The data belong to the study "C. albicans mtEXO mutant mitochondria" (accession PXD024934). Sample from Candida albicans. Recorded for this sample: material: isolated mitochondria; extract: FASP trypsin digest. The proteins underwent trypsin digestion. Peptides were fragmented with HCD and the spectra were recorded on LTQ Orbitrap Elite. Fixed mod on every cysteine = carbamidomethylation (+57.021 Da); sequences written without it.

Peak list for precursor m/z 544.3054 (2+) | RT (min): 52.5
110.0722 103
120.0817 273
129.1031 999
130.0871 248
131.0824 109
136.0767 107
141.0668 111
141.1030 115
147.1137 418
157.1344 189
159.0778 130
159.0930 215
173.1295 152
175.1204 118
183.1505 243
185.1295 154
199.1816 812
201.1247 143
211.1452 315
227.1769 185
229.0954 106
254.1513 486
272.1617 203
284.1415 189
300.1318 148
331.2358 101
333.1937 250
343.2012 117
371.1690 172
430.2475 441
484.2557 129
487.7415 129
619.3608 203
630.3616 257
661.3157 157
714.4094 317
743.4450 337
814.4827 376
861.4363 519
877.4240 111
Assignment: LISLANEEAK (confidence 90%)
Modified residues: none
Formula: C47H82N12O17
Theoretical neutral mass: 1086.5921 Da
Backbone bonds with an ion: 3 of 9
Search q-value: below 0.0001
Peaks accounted for: y1 at 147.1137 | y6 at 661.3157 | y8 at 861.4363 | b2 at 227.1769 | y1-H2O at 129.1031 | y1-NH3 at 130.0871 | y2-NH3 at 201.1247 | a2 at 199.1816
Probable second peptide in the scan: GTIAINNAAIK (2+, m/z 543.32): b2 at 159.0778 | b3 at 272.1617 | y3 at 331.2358 | y6 at 630.3616 | y7 at 743.4450 | y8 at 814.4827